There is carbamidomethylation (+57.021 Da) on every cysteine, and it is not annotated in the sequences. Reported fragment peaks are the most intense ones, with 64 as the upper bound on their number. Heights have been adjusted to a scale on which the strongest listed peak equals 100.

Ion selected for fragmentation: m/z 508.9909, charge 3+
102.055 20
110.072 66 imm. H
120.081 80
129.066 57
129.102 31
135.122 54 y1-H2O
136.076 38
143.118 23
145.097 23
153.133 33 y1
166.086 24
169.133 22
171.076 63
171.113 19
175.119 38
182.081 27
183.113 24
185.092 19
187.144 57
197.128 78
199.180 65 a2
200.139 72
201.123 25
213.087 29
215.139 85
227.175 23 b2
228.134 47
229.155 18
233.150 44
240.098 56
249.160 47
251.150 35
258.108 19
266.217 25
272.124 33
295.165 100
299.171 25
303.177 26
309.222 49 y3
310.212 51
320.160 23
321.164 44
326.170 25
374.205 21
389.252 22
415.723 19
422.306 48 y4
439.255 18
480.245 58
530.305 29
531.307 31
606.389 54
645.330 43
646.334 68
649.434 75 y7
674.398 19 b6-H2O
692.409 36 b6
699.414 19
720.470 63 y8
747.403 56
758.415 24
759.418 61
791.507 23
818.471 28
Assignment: LLIHQSLAGGIIGVK[+6.0201] (99%)
Mods: a heavy SILAC label on K15; Formula: C64[13C]6H123N19O18; Calculated monoisotopic mass: 1523.9495 Da; Precursor error: +0.9 ppm; Matched intensity: 21%; Bond coverage: 7 of 14; Source protein: Heterogeneous nuclear ribonucleoprotein K (Hnrnpk, P61979); Residues: 149-163; Order not shown by the fragments: I3-S6, G9-I11, G13-V14

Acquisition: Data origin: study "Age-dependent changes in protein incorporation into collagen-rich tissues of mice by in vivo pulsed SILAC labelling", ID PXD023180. The sample comes from Mus musculus. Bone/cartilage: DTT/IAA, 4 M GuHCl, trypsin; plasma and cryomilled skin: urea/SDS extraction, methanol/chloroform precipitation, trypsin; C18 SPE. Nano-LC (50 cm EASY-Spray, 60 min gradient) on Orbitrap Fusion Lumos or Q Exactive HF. Recorded for this sample: treatment: pulsed SILAC heavy lysine diet. Protease for the digest: trypsin. Precursor fragmentation: HCD.